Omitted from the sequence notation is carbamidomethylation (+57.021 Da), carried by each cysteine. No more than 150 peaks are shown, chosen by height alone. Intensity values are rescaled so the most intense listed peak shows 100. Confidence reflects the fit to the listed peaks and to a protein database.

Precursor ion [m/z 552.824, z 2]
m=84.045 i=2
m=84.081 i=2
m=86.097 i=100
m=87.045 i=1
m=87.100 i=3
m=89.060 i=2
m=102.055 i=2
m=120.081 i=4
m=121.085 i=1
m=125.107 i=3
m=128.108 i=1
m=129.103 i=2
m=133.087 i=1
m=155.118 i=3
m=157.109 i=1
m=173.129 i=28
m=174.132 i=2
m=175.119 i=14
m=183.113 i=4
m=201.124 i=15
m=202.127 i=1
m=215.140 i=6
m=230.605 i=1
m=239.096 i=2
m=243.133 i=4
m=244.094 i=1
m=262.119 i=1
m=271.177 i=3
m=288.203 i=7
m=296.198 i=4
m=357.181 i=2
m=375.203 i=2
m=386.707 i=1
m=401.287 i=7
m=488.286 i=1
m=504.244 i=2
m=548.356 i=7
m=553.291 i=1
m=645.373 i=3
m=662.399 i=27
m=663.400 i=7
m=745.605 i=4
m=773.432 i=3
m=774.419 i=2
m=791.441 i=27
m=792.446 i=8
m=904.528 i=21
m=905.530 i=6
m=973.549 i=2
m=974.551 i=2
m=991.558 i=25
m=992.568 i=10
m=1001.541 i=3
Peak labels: 175.119 y1 +R | 288.203 y2 +L | 401.287 y3 +L | 548.356 y4 +F | 662.399 y5 +N | 791.441 y6 +E | 904.528 y7 +L | 991.558 y8 +S | 201.124 b2 +LS | 157.109 y1-H2O | 271.177 y2-NH3 | 645.373 y5-NH3 | 773.432 y6-H2O | 774.419 y6-NH3 | 973.549 y8-H2O | 183.113 b2-H2O | 296.198 b3-H2O | 173.129 a2 | 215.140 int. LE-CO | 243.133 int. LE | 244.094 int. EN | 262.119 int. NF | 375.203 int. NFL | 488.286 int. NFLL | 504.244 int. LENF | 84.045 Imm-E-H2O | 86.097 Imm-L/I | 102.055 Imm-E | 120.081 Imm-F | 87.100 Imm-L/I iso1 | 174.132 a2 iso1 | 202.127 b2 iso1 | 663.400 y5 iso1 | 792.446 y6 iso1 | 905.530 y7 iso1 | 974.551 y8-H2O iso1 | 992.568 y8 iso1
Best match: LSLENFLLR
Estimated probability: 99%
Not ruled out: n/a
Bonds covered: 8 of 8 | Neutral mass: 1103.633 Da | Order not shown by the fragments: none

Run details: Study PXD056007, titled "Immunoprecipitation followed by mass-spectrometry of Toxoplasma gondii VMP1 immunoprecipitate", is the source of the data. The sample was taken from Toxoplasma gondii RH. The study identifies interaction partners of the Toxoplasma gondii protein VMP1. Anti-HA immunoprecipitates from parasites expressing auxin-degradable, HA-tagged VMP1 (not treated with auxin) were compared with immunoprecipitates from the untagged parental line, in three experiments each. Sample details: strain: RH TIR1; material: tachyzoites grown in human foreskin fibroblasts; genotype: VMP1 auxin-inducible degron, HA-tagged; treatment: no auxin (IAA); time: 48 h post-infection; extract: anti-HA immunoprecipitate. Digestion enzyme: trypsin. The mass spectrometer used was Q Exactive HF, with HCD as the fragmentation method.